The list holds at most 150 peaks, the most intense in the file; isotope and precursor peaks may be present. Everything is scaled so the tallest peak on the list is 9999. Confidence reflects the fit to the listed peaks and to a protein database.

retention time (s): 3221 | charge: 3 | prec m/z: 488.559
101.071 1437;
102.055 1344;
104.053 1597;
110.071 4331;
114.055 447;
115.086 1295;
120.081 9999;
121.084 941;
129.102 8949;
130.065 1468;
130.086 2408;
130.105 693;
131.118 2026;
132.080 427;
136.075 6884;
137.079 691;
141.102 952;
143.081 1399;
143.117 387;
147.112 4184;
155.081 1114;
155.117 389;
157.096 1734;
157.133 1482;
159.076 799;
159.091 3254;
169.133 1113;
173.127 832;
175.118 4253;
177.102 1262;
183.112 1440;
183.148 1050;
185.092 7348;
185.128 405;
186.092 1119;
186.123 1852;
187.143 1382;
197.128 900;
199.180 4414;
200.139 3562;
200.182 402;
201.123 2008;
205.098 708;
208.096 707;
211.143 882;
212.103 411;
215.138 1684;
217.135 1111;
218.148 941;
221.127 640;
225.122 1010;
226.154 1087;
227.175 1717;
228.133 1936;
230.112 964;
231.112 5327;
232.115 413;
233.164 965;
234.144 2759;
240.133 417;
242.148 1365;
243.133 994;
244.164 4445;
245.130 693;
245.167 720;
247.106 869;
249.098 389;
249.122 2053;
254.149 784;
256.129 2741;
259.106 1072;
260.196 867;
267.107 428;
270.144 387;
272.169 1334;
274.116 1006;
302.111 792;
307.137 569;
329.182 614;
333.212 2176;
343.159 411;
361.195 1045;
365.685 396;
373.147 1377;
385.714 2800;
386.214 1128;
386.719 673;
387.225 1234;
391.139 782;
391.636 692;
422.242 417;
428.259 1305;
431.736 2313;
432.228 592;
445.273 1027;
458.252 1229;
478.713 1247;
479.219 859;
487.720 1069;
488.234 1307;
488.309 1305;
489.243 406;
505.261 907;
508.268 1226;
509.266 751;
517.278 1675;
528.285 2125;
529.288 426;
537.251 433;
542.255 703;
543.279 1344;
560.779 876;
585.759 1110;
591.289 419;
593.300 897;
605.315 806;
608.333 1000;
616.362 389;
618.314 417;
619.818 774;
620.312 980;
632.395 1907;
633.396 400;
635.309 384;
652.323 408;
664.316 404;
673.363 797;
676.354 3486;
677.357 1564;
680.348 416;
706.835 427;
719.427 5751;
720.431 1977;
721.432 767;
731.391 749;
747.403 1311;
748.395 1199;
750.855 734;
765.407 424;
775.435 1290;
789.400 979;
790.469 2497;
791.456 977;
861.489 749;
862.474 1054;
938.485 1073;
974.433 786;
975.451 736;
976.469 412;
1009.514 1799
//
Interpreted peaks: a1 at 102.055, H immonium at 110.071, F immonium at 120.081, F immonium isotope at 121.084, y1-H2O at 129.102, y1-NH3 at 130.086, y1-H2O isotope at 130.105, Y immonium at 136.075, Y immonium isotope at 137.079, y1 at 147.112, W immonium at 159.091, y2-H2O at 226.154, y2 at 244.164, y2 isotope at 245.167, a2 at 249.122, b2-H2O at 259.106, internal NVE at 343.159, y5++ at 365.685, b3-H2O at 373.147, y7-H2O++ at 478.713, y8++ at 537.251, y9-NH3++ at 585.759, y4 at 593.300, y7 at 974.433
Call: EFNVEDHWYPK (confidence 90%)
Monoisotopic mass: 1462.6517 Da | Bonds covered: 6 of 10 | Protein's organism: Nasonia vitripennis

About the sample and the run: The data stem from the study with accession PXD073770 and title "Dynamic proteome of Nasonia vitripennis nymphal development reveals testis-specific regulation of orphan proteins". Taxonomy: Nasonia vitripennis. The digestion used trypsin. What were the spectra measured on? Q Exactive HF.